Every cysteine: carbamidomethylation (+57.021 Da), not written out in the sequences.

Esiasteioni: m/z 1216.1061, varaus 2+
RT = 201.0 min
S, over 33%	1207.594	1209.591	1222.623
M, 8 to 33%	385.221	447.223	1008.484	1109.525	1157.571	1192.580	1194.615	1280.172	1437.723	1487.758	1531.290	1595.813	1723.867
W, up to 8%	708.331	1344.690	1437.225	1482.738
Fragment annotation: 447.22: y4, 708.33: y6 +NF, 1209.59: y10, 385.22: b3 +RLD, 1008.48: b8, 1109.53: b9 +T, 1222.62: b10 +L, 1482.74: b12 +PY, 1595.81: b13 +L, 1723.87: b14 +Q, 1192.58: y10-NH3, 1207.59: precursor-NH3++
Potential peptides:
1. RLDANYFQTLPYLQNFNEGK	strong
Elemental formula: C111H163N29O33
Calculated mass: 2430.1968 Da
Explained intensity: 74%
Bonds covered: 8 of 19
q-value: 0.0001
Protein match: NLPA lipoprotein (plpB, Q88CL5)
Residues: 72-91
Protein's organism: Pseudomonas putida
Residues the ladder does not order: R1-D3, A4-Q8, P11-Y12, N15-F16, N17-K20

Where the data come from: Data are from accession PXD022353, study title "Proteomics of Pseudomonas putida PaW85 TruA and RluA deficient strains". This one is from Pseudomonas putida KT2440. The peptides result from digestion with trypsin. Run on LTQ Orbitrap XL.